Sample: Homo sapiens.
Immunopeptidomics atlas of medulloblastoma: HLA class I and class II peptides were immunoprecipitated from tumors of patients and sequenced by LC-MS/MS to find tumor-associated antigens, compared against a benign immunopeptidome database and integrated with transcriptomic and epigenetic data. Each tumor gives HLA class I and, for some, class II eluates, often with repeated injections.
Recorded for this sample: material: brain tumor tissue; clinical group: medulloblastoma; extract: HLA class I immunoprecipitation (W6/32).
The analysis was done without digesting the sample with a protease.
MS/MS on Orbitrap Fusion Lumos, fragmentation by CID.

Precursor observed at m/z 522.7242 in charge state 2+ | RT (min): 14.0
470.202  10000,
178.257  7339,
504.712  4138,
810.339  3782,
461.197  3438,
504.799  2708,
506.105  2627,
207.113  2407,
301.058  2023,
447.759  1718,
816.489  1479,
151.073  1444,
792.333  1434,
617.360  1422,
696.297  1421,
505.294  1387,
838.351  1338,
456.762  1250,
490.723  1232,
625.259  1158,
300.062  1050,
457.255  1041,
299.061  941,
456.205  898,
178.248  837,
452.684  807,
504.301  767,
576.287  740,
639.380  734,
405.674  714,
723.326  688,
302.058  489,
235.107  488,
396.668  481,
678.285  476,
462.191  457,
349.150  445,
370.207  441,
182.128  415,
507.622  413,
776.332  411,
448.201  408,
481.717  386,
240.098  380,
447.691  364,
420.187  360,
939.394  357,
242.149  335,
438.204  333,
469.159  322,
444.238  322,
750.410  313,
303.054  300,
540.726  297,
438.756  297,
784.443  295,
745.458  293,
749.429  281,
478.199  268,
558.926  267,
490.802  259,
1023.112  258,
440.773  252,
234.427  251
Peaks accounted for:
a2 207.11
b2 235.11
b3 349.15
y7-H2O++ 396.67
y7++ 405.67
b4 420.19
b8-H2O++ 461.20
y4 469.16
b8++ 470.20
y8-H2O++ 478.20
p-CH4SO++ 490.72
b5 576.29
y5 625.26
y6-H2O 678.29
y6 696.30
b6 723.33
y7-H2O 792.33
y7 810.34
b7 838.35
b8 939.39
Candidates:
1. AYNARM[Oxidation]DTS	99%
Matched intensity: 42%
Organism: Homo sapiens
Neutral mass: 1043.434 Da